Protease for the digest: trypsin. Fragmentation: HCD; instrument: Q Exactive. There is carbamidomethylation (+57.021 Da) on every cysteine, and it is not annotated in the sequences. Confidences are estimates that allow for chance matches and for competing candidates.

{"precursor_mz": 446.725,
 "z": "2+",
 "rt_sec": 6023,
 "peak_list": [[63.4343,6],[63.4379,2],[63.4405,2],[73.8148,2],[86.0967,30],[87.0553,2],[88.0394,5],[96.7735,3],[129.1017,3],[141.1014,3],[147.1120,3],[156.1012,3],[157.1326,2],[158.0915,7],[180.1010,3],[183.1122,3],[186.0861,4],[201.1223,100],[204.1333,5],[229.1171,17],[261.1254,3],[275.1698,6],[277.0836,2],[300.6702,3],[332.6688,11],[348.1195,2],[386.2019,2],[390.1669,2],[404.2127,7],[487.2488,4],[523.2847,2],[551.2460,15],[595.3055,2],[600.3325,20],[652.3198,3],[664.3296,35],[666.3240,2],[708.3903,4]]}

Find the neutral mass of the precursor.
In daltons, 891.435, from (m/z − 1.00728) × 2.

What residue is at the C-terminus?
Lysine, symbol K.

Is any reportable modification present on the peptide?
Yes, specifically oxidation on M4.

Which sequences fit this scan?
DILM[Oxidation]EAGK
Assignment confidence: near certain, 99%
Lower-ranked matches: none found

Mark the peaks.
L/I immonium: 86.0967
a1: 88.0394
y1-H2O: 129.1017
y1: 147.1120
a2: 201.1223
y2: 204.1333
b2: 229.1171
internal LM[Oxidation]: 261.1254
y3: 275.1698
internal M[Oxidation]E: 277.0836
y6-CH4SO²⁺: 300.6702
y6²⁺: 332.6688
internal M[Oxidation]EA: 348.1195
y4-H2O: 386.2019
internal LM[Oxidation]E: 390.1669
y4: 404.2127
y5-CH4SO: 487.2488
y5: 551.2460
y6-CH4SO: 600.3325
y6: 664.3296

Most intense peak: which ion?
m/z 201.1223 represents a2, namely the first 2 residues (DI), charge 1+, minus CO.